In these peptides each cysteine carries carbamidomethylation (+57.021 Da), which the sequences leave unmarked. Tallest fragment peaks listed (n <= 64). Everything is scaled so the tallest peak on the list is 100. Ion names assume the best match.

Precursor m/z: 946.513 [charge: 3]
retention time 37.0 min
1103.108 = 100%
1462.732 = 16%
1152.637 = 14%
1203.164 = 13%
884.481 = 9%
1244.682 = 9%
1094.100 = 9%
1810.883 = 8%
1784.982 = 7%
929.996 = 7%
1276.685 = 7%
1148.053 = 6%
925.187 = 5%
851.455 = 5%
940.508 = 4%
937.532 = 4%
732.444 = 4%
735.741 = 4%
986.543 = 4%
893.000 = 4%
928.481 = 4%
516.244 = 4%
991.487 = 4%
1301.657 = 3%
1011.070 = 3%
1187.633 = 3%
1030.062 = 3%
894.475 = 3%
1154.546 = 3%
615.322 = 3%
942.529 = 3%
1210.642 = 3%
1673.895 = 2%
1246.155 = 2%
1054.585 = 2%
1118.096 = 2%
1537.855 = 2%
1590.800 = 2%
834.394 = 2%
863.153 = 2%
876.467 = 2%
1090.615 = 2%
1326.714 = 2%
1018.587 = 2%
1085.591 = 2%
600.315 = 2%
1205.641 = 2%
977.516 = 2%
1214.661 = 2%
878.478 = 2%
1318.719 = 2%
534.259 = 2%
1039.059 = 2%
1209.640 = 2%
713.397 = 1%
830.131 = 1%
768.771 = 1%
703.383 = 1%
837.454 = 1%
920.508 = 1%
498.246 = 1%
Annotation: 1187.633 [y12], 1784.982 [y18], 893.000 [y18(2+)], 942.529 [y19(2+)], 1011.070 [y20(2+)], 1054.585 [y21(2+)], 1103.108 [y22(2+)], 1152.637 [y23(2+)], 1203.164 [y24(2+)], 1276.685 [y25(2+)], 851.455 [y25(3+)], 534.259 [b5], 1039.059 [b20(2+)], 1118.096 [b22(2+)], 1210.642 [b24(2+)], 1246.155 [b25(2+)], 1326.714 [y13-17], 884.481 [y18-17(2+)], 1094.100 [y22-18(2+)], 1244.682 [y25-64(2+)], 516.244 [b5-18], 615.322 [b6-18], 1030.062 [b20-18(2+)], 925.187 [parent-64(3+)], 940.508 [parent-18(3+)]
Best match: SVVM(ox)TVPSHVASGLLRPLSESAANALSK
Probability correct: 90%
Formula: C122H209N35O40S; Calculated monoisotopic mass: 2836.5117 Da; Bond coverage: 13 of 27; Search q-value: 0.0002; Precursor neutral mass: 2836.517 Da

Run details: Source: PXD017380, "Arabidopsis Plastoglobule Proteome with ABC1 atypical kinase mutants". Sample source (organism): Arabidopsis thaliana. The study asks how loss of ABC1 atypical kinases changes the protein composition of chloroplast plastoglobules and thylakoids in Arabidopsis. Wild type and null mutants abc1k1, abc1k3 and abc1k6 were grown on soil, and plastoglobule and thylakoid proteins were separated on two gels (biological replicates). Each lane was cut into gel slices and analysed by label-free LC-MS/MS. The sample: strain: Col-0; time: 2.5 weeks growth; medium: soil, 16 hour photoperiod. The proteins were cleaved with trypsin. The mass spectrometer used for acquisition was Q Exactive.